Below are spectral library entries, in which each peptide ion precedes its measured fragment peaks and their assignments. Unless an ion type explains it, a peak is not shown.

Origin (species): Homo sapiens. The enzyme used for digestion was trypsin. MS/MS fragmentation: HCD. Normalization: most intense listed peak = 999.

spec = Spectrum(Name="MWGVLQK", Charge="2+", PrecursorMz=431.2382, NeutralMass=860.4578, peaks={129.103: (128, "y1-18"), 130.087: (59, "y1-17"), 147.113: (91, "y1"), 157.097: (18, "int(GV)"), 159.092: (162, "imm W"), 242.151: (208, "int(LQ)"), 244.109: (56, "int(WG)"), 257.161: (115, "y2-18"), 258.145: (182, "y2-17"), 270.182: (110, "int(GVL)"), 275.172: (174, "y2"), 290.133: (747, "a2"), 318.128: (147, "b2"), 343.177: (104, "int(WGV)"), 357.203: (115, "y6-17^2"), 375.149: (48, "b3"), 388.256: (219, "y3"), 398.241: (45, "int(GVLQ)"), 446.225: (15, "a4"), 456.261: (39, "int(WGVL)"), 474.218: (29, "b4"), 487.326: (40, "y4"), 544.347: (999, "y5"), 730.426: (621, "y6")})
Confidence: very strong, 99%